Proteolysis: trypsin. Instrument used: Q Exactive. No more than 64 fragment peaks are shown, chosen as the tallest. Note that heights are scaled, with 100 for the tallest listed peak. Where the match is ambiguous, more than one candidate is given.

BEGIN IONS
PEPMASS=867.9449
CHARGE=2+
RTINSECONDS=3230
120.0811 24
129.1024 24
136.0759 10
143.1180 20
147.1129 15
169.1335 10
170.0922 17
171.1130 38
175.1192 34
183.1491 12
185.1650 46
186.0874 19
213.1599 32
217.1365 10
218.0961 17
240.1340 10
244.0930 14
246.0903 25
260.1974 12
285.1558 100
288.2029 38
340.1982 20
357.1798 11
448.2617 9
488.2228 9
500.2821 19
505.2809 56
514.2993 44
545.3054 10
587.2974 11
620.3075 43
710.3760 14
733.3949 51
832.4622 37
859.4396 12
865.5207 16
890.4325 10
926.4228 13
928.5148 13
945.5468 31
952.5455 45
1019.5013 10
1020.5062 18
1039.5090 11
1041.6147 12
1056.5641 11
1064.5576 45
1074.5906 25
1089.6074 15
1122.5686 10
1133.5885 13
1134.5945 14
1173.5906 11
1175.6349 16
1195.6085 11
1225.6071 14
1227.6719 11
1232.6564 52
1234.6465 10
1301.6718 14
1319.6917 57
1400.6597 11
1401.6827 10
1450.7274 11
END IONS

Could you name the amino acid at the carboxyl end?
It is lysine (K).

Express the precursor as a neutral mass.
Neutral mass = 2 × (m/z − 1.00728) = 1733.875 Da.

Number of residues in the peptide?
It contains 17 residues.

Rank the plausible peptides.
1. VANMSGTELVIDGGMLK - 99%

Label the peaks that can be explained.
129.1024 is y1-18 | 143.1180 is a2 | 147.1129 is y1 | 171.1130 is b2 | 185.1650 is internal LV-28 | 186.0874 is internal AN | 213.1599 is internal LV | 218.0961 is internal NM-28 | 246.0903 is internal NM | 260.1974 is y2 | 285.1558 is b3 | 448.2617 is y4 | 505.2809 is y5 | 620.3075 is y6 | 733.3949 is y7 | 832.4622 is y8 | 928.5148 is y9-17 | 945.5468 is y9 | 1074.5906 is y10 | 1175.6349 is y11 | 1232.6564 is y12 | 1301.6718 is y13-18 | 1319.6917 is y13 | 1450.7274 is y14

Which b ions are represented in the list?
b2 and b3.

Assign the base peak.
Peak m/z 285.1558 -> b3: the first 3 residues (VAN), charge 1+.